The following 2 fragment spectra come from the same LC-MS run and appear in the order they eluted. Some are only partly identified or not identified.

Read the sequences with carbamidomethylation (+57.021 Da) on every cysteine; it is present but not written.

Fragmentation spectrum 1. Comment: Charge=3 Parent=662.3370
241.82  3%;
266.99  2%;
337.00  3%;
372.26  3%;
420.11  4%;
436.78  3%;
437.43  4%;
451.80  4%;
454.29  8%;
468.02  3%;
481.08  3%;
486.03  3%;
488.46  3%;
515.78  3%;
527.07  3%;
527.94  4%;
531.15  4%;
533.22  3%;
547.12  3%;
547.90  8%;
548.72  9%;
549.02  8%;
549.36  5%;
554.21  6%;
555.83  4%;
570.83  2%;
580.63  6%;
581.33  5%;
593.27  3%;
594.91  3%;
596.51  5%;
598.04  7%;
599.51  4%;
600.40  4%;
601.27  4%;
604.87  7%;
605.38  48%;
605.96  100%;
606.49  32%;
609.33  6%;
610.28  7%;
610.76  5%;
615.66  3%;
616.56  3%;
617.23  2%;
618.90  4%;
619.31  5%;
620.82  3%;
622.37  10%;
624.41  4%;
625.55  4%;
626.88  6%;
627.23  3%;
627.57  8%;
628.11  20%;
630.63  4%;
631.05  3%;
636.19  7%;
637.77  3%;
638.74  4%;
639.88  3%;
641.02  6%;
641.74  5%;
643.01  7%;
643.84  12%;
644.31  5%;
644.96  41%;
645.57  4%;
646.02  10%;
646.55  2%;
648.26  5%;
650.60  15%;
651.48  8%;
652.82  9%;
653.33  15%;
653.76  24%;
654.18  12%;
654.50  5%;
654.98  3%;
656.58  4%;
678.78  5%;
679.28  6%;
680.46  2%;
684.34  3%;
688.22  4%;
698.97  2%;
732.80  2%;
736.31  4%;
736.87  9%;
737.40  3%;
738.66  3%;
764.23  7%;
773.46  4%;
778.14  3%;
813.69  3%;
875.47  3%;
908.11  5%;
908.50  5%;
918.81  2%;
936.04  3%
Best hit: no peptide assigned

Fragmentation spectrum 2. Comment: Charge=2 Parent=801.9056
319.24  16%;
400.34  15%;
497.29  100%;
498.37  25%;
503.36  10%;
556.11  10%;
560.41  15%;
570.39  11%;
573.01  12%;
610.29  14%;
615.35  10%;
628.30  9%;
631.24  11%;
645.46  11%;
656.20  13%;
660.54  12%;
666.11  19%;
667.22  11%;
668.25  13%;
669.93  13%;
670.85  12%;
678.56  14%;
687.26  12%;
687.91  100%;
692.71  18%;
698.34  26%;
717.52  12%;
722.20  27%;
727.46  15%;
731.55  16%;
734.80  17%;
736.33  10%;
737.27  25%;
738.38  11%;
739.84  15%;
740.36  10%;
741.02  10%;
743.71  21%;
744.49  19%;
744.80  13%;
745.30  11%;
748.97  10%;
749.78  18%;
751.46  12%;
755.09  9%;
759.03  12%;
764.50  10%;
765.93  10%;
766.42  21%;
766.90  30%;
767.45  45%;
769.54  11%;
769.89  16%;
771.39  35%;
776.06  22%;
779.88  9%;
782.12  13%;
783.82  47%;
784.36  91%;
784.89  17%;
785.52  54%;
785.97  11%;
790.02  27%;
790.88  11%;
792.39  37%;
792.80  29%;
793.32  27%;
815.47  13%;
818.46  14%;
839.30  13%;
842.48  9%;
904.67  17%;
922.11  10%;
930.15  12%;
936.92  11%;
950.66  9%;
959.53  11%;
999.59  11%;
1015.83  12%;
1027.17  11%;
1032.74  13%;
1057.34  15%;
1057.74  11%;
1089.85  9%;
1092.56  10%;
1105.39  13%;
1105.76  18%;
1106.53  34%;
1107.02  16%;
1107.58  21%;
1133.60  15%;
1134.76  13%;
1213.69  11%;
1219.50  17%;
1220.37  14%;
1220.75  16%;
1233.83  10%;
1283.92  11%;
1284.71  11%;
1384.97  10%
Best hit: unknown

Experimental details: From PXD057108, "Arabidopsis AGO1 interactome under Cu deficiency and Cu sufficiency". This one is from Arabidopsis thaliana. Seedlings grown 12 days on Cu-sufficient or Cu-deficient plates; TST-AGO1 complexes purified on Strep-Tactin XT; short SDS-PAGE, in-gel trypsin digestion, C18 desalting; nanoLC C18 60 min gradient, Orbitrap Fusion positive DDA Top50 with CID ion-trap MS/MS. Conditions of this sample: strain: Col-0; material: seedlings; time: 12 days growth; extract: Strep-Tactin affinity purification of TST-AGO1 complexes. Protease used: trypsin. Peptides were fragmented with CID and the spectra were recorded on Orbitrap Fusion. MS2 resolution: low (0.5 m/z tolerance).